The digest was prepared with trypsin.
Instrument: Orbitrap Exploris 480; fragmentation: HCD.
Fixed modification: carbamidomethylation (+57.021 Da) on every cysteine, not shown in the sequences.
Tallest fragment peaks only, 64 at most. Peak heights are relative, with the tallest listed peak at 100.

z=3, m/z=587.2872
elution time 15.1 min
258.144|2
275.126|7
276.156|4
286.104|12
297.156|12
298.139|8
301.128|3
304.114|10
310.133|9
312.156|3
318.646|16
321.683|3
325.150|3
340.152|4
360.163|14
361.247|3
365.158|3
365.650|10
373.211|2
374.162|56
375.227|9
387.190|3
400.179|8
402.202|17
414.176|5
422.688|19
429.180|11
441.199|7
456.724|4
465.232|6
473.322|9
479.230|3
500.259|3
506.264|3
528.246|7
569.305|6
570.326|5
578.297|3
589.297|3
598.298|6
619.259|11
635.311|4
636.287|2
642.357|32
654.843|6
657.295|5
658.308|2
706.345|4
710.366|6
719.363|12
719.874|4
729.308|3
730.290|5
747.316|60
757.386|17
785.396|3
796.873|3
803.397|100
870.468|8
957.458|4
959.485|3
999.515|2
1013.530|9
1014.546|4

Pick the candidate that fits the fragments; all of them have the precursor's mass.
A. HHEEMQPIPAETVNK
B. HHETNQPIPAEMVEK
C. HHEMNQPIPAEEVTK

B: HHETNQPIPAEMVEK. b and y ions with a match: 1 for A, 16 for B and 1 for C.

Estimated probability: 0.99
Identified fragments:
mz,ion
803.397,y7
747.316,b6
374.162,b6^2+
422.688,b7^2+
402.202,y7^2+
429.180,internal-PAEM
619.259,b5
365.650,b6-NH3^2+
1013.530,y9
310.133,b5^2+
375.227,y3
298.139,internal-PAE
528.246,internal-PAEMV
275.126,b2
730.290,b6-NH3
414.176,b7-NH3^2+
657.295,internal-PAEMVE
276.156,y2
635.311,y5
957.458,b8
706.345,y6
729.308,b6-H2O
365.158,b6-H2O^2+
301.128,b5-H2O^2+
506.264,y4
479.230,b8^2+
258.144,y2-H2O